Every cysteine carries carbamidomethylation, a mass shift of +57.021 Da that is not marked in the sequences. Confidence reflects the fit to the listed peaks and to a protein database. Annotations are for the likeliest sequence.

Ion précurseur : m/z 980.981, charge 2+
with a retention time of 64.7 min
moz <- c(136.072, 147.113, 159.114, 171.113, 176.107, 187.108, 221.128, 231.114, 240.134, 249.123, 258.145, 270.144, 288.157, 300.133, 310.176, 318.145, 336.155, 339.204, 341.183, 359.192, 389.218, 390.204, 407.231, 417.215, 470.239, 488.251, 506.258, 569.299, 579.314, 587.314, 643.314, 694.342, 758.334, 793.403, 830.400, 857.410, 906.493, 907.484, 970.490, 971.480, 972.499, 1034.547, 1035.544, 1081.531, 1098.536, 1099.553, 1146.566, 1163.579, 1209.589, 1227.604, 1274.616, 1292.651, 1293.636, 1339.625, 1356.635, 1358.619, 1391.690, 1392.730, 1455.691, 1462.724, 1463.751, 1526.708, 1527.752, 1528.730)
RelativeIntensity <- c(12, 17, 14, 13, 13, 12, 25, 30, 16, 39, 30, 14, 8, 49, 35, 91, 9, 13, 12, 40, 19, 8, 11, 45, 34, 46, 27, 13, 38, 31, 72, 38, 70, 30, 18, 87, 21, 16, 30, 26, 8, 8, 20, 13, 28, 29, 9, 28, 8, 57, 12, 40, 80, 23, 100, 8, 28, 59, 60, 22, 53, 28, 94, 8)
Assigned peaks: y1 = 147.11, int. SV-28 = 159.11, int. VA = 171.11, int. SV = 187.11, a2 = 221.13, b2-18 = 231.11, int. SVA-18 = 240.13, b2 = 249.12, int. SVA = 258.15, int. TSV-18 = 270.14, int. TSV = 288.16, y2 = 310.18, b3-18 = 318.15, b3 = 336.16, int. TSVA = 359.19, b4-18 = 417.22, b5-18 = 488.25, b5 = 506.26, y5-64 = 579.31, b6-18 = 587.31, y5 = 643.31, y6-64 = 694.34, y6 = 758.33, y7-64 = 793.40, y7 = 857.41, y8-64 = 906.49, y8 = 970.49, y9-64 = 1034.55, y9-17 = 1081.53, y9 = 1098.54, y10-18 = 1209.59, y10 = 1227.60, y11-17 = 1339.63, y11 = 1356.64, y12 = 1455.69
ID: FTSVAVEEQIVDSM[Oxidation]VYK [very strong, 99%]
Modified residues: oxidation on M14; Elemental formula: C87H137N19O30S; Theoretical neutral mass: 1959.9499 Da; Bond coverage: 12 of 16; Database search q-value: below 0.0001; From protein: homoisocitrate dehydrogenase (SMACR_00496, A0A8S9A0K1); Organism: Sordaria macrospora; Precursor neutral mass: 1959.947 Da; Residues the ladder does not order: F1-T2, V4-A5, S13-V15

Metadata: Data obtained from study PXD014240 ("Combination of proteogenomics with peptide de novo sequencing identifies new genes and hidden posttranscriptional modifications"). Organism(s): Sordaria macrospora. Experimental condition: strain: R19027 (wild type); genotype: wild type; genome: PRJNA391581; material: mycelium; time: 7 days; medium: BMM liquid medium; method: trypsin digestion, pH 8. Cleaved with trypsin.